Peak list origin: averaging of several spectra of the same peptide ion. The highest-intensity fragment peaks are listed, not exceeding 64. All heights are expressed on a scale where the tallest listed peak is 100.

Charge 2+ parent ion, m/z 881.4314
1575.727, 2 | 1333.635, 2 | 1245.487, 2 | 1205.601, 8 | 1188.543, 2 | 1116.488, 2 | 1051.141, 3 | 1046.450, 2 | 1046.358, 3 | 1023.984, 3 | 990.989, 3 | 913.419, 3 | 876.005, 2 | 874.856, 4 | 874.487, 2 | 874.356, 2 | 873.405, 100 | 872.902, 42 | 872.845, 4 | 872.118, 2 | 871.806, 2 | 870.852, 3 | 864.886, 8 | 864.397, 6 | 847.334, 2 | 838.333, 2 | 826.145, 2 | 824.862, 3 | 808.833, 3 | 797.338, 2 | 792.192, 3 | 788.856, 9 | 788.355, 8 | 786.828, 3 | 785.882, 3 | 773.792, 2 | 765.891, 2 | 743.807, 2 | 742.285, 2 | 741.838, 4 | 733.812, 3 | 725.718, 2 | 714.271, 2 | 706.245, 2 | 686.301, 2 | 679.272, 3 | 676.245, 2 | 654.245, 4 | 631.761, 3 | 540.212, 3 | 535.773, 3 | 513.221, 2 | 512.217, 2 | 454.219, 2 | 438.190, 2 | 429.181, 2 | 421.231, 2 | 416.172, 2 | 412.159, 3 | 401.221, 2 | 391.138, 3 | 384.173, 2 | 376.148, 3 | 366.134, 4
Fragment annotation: y_10 1205.601; y_11 1333.635; b_3 429.181; y_10-NH3 1188.543; b_3-NH3 412.159; b_4-NH3 540.212; b_5-NH3 654.245; b_7-NH3 838.333; b_11-H2O++ 686.301; prec-NH3++ 872.902
Call: QYHQNSPQYDQILK
Certainty: 60%
Runners-up: anything else, 40%

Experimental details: The material is from Zea mays. Fragmented using CID.